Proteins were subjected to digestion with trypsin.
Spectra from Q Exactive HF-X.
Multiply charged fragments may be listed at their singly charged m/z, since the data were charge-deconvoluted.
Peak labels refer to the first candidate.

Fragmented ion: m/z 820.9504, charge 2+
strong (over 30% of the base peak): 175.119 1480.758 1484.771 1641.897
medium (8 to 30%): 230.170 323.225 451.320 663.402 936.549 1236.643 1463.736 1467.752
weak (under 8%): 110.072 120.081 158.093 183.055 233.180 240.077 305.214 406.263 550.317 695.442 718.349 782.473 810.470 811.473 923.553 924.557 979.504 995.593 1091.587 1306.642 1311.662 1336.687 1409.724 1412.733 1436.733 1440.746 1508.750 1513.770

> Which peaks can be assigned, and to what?
175.119: y(1) +R; 718.349: y(6); 1091.587: y(9) +IFL; 406.263: b(1) +[+304.2071]-T; 550.317: b(3) +GS; 663.402: b(4) +I; 810.470: b(5) +F; 923.553: b(6) +L; 158.093: y(1)-NH3; 782.473: a(5); 120.081: imm F; 305.214: whole tag; 811.473: b(5) isotope

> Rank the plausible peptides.
[+304.2071]-TGSIFLAQTQDR
Confidence: 99%

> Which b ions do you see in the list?
b1, b3, b4, b5 and b6.

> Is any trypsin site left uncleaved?
Zero missed sites.